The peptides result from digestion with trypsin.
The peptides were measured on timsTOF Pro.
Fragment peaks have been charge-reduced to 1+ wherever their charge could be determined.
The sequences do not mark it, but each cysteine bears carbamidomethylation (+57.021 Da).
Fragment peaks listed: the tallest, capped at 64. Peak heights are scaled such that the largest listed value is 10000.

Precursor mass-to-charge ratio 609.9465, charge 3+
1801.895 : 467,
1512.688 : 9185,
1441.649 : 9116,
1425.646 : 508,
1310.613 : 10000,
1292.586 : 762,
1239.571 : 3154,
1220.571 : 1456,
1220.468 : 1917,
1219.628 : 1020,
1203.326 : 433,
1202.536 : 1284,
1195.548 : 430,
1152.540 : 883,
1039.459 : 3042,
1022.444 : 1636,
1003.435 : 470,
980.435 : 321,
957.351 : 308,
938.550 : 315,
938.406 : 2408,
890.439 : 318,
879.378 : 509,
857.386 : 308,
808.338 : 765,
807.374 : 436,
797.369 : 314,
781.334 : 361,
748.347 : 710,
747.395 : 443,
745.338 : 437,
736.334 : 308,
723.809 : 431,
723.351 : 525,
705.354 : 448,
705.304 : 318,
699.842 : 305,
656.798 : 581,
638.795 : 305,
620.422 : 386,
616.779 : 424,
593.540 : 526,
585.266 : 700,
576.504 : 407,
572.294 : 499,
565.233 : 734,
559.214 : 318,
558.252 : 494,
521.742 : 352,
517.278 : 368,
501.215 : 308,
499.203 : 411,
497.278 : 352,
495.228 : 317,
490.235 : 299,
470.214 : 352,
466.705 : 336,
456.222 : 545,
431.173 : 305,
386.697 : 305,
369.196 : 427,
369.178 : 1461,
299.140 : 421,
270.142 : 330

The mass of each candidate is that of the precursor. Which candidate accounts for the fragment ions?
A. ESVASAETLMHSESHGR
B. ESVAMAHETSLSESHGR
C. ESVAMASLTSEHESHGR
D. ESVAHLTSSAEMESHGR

C. Per candidate, the matched b and y ions number 4 for A, 6 for B, 10 for C and 5 for D.

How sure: almost certain, 99%
Annotation: 369.196 -> y3, 585.266 -> y5, 938.406 -> y8, 1039.459 -> y9, 1152.540 -> y10, 1239.571 -> y11, 1310.613 -> y12, 1441.649 -> y13, 1512.688 -> y14, 890.439 -> b9, 705.304 -> y6-NH3, 1022.444 -> y9-NH3, 1292.586 -> y12-H2O, 797.369 -> y15-H2O++, 369.178 -> b4-H2O